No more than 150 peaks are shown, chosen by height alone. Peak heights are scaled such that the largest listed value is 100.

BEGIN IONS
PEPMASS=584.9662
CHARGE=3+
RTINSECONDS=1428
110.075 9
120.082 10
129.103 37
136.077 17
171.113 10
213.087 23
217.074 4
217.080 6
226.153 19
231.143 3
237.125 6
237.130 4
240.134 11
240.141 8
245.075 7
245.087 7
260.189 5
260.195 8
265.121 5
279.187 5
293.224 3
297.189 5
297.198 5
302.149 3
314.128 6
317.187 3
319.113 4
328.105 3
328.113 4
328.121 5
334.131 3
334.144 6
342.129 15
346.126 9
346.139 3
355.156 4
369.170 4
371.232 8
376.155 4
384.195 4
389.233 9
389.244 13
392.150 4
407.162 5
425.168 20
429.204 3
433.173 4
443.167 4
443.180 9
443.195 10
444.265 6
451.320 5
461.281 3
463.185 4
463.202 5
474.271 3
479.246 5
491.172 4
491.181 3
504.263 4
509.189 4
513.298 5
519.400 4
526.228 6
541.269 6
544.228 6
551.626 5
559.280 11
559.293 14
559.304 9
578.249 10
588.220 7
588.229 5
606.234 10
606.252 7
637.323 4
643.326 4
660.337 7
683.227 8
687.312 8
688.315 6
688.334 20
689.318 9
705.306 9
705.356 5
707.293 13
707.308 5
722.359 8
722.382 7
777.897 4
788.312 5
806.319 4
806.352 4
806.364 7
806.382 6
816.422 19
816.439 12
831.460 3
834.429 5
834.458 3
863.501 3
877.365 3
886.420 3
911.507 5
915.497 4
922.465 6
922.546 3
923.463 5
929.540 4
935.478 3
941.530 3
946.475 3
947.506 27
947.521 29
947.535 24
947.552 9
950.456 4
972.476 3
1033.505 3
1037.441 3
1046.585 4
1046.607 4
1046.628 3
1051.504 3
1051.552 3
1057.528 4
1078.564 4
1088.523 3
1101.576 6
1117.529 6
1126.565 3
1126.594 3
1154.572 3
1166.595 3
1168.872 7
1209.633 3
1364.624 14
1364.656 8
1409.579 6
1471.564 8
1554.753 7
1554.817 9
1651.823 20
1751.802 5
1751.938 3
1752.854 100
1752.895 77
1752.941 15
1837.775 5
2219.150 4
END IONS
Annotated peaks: 260.195 is y2, 389.244 is y3, 504.263 is y4, 722.382 is y6, 947.521 is y8, 474.271 is y8++, 1046.585 is y9, 1209.633 is y10, 1554.753 is y13, 777.897 is y13++, 1651.823 is y14, 314.128 is b3, 443.180 is b4, 544.228 is b5, 707.293 is b6, 806.352 is b7, 1364.624 is b12, 371.232 is y3-H2O, 705.356 is y6-NH3, 929.540 is y8-H2O, 425.168 is b4-H2O, 526.228 is b5-H2O, 171.113 is a2, 1752.854 is precursor, 297.189 is int. PKA, 328.113 is int. DET-H2O, 334.144 is int. AFD, 342.129 is int. PDE, 346.126 is int. DET, 392.150 is int. FDE, 444.265 is int. PKAF, 463.185 is int. AFDE, 509.189 is int. DETY, 559.293 is int. PKAFD, 606.234 is int. PDETY, 688.334 is int. PKAFDE, 705.306 is int. PDETYV, 120.082 is imm(F), 136.077 is imm(Y)
Proposed peptide: TPDETYVPKAFDEKL
Match confidence: 99%
Precursor mass error: +8.5 ppm; Explained intensity: 37%; Bond coverage: 11 of 14; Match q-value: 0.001; Observed mass: 1751.877 Da

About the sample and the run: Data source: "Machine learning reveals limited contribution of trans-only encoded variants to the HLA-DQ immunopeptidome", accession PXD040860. The specimen is from Homo sapiens. Recorded for this sample: run type: fraction series; strain: IHW09100; material: HLA-homozygous B lymphoblastoid cells; medium: RPMI with 15% fetal bovine serum and sodium pyruvate; extract: HLA-DQ-bound peptides (SPVL3 antibody affinity eluate); fraction: RP-HPLC fraction 22. No protease was added before measurement. Measurements were performed with TripleTOF 5600 as the instrument.